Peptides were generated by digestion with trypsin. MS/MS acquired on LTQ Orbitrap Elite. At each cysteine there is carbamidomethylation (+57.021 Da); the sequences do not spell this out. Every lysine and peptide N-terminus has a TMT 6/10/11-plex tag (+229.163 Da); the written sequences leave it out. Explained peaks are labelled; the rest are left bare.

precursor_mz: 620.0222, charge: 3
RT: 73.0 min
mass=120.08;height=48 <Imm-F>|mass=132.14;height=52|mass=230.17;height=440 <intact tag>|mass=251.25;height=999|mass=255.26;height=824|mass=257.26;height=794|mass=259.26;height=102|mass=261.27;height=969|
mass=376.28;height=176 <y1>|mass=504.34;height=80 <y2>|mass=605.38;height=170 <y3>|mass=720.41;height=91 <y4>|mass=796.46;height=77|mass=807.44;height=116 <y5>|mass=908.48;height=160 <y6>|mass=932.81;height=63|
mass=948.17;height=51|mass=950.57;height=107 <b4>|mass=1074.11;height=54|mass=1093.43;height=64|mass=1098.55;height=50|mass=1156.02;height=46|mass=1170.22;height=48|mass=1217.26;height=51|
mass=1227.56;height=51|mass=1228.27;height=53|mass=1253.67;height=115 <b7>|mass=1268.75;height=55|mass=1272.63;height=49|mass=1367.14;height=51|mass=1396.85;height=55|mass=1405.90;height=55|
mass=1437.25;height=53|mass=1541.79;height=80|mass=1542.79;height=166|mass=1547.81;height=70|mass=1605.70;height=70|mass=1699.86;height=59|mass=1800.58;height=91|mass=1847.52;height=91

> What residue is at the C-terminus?
K, that is, lysine.

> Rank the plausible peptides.
KTFDTSDTQK, confident

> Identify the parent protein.
Dynein heavy chain 1, cytosolic (MGAL_10B092103, A0A8B6BSM2), residues 980 to 989.

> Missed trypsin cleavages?
1, namely after K1.